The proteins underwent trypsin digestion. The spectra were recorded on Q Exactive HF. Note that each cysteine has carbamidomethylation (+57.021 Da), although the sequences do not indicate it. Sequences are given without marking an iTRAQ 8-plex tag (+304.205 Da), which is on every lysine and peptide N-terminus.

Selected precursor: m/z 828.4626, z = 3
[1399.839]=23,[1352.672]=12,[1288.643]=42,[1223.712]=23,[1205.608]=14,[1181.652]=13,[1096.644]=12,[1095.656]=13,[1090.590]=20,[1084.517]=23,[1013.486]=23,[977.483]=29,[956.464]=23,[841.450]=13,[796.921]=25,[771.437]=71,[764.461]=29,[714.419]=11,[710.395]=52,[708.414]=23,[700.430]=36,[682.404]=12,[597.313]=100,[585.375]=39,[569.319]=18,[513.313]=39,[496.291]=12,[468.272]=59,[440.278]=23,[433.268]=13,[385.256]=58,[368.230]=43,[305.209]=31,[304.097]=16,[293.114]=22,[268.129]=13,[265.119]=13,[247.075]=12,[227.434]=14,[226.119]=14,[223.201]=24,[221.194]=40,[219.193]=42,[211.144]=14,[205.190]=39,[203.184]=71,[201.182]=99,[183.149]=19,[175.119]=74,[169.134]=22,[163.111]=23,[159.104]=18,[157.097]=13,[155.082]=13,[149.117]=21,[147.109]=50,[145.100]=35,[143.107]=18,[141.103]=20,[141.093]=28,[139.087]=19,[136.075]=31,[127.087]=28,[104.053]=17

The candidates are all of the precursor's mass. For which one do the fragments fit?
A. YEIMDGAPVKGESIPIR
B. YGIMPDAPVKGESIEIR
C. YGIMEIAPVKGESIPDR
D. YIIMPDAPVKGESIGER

It is A, YEIMDGAPVKGESIPIR. b and y ion matches: 15 for A, 2 for B, 2 for C and 2 for D.

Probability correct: 0.99
Fragment ions: [(175.119, "y1"), (385.256, "y3"), (585.375, "y5"), (714.419, "y6"), (771.437, "y7"), (1399.839, "y10"), (700.430, "y10^2"), (764.461, "y12^2"), (468.272, "b1"), (597.313, "b2"), (710.395, "b3"), (841.450, "b4"), (956.464, "b5"), (1013.486, "b6"), (1084.517, "b7"), (368.230, "y3-NH3"), (440.278, "a1"), (569.319, "a2"), (682.404, "a3"), (183.149, "internal IP-CO"), (211.144, "internal IP"), (226.119, "internal GAP"), (247.075, "internal MD"), (304.097, "internal MDG"), (104.053, "Imm-M"), (136.075, "Imm-Y"), (305.209, "tag ion")]